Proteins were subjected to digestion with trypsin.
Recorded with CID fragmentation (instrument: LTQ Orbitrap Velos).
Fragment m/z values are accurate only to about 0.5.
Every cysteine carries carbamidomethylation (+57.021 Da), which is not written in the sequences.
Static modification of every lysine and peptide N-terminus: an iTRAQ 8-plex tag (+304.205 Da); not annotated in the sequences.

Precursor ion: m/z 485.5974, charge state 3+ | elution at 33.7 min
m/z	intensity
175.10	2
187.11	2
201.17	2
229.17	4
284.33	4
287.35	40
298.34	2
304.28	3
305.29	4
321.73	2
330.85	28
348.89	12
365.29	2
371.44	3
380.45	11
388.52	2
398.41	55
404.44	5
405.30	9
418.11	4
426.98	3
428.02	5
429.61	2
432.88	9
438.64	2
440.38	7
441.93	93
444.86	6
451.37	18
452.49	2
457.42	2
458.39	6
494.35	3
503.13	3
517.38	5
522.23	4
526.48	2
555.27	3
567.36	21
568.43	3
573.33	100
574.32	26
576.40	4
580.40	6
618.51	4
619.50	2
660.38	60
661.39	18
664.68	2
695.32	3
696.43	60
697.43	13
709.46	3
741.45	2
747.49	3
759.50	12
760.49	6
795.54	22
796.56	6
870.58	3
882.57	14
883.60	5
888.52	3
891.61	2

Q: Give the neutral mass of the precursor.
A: First m/z − 1.00728, then × 3: 1453.770 Da.

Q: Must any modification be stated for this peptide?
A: None to report.

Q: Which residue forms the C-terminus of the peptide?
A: Arginine, R.

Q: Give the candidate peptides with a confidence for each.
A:
#1 YVEVSPATER | 99%

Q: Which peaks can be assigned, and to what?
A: 175.10 (y1), 287.35 (y5²⁺), 304.28 (y2), 330.85 (y6²⁺), 348.89 (b3²⁺), 380.45 (y7²⁺), 398.41 (b4²⁺), 405.30 (y3), 432.88 (b5-H2O²⁺), 440.38 (a1), 441.93 (b5²⁺), 444.86 (y8²⁺), 458.39 (y4-H2O), 494.35 (y9²⁺), 567.36 (b2), 568.43 (b2 iso1), 573.33 (y5), 574.32 (y5 iso1), 576.40 (b8²⁺), 660.38 (y6), 661.39 (y6 iso1), 696.43 (b3), 697.43 (b3 iso1), 741.45 (y7-H2O), 759.50 (y7), 760.49 (y7 iso1), 795.54 (b4), 796.56 (b4 iso1), 882.57 (b5), 883.60 (b5 iso1), 888.52 (y8)